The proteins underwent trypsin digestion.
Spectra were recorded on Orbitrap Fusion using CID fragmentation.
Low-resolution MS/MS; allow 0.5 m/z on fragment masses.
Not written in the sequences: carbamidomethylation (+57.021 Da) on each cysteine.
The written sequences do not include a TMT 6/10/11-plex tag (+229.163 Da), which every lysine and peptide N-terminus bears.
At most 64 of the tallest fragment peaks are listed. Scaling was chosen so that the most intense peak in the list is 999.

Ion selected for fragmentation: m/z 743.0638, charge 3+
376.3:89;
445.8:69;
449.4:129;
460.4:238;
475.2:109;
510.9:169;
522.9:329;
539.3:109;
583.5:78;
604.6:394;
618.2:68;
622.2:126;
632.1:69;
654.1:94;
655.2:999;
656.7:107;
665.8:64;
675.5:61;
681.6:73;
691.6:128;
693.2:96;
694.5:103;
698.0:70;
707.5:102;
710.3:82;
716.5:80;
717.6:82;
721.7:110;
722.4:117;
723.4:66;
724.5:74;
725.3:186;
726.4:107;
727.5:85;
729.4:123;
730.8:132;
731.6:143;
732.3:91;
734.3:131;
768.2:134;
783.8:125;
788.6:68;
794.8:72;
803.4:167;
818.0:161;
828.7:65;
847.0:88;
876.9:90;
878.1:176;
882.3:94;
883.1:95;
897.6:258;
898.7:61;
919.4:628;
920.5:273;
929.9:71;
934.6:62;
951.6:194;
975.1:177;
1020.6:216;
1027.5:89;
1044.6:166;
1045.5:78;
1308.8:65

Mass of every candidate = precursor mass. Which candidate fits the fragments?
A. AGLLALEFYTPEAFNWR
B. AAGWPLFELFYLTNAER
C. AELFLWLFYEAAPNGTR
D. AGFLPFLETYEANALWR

The answer is A, AGLLALEFYTPEAFNWR. Count the b and y ions that match: 14 for A, 0 for B, 1 for C and 3 for D.

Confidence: 0.99
What each peak is:
y3: 475.2
y4: 622.2
y5: 693.2
y7: 919.4
y7^2: 460.4
y8: 1020.6
y8^2: 510.9
y10^2: 665.8
y11^2: 730.8
b7: 897.6
b8: 1044.6
b8^2: 522.9
b9^2: 604.6
b10: 1308.8
b10^2: 655.2
b12^2: 768.2
b13^2: 803.4
b14^2: 876.9
b16^2: 1027.5
b11-18^2: 694.5
b7 M+1: 898.7
y7 M+1: 920.5
b8 M+1: 1045.5